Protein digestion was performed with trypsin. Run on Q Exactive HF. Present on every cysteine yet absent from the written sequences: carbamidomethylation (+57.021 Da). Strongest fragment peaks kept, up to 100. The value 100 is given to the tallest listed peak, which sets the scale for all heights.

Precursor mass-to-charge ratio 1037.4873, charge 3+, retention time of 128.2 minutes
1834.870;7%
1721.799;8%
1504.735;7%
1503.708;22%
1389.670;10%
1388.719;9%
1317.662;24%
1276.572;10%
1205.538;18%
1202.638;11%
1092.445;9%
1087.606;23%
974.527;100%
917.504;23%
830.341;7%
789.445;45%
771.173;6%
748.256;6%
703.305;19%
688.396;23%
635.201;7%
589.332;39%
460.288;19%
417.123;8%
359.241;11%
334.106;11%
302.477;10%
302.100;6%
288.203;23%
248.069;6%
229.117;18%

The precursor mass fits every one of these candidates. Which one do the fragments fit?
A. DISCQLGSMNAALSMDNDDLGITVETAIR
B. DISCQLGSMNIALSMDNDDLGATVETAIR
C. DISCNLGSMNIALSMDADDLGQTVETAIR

Option C: DISCNLGSMNIALSMDADDLGQTVETAIR.

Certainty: 0.99
Annotation: 974.527 (y9), 789.445 (y7), 589.332 (y5), 1317.662 (y12), 917.504 (y8), 688.396 (y6), 1087.606 (y10), 288.203 (y2), 1503.708 (y14), 703.305 (b6), 460.288 (y4), 1205.538 (b11), 229.117 (b2), 334.106 (int(SMD)), 1202.638 (y11), 359.241 (y3), 1276.572 (b12), 1389.670 (b13), 1092.445 (b10), 1388.719 (y13), 1721.799 (y16), 417.123 (int(DADD)), 830.341 (b8-NH3), 1834.870 (y17), 302.100 (int(DAD)), 248.069 (int(SC))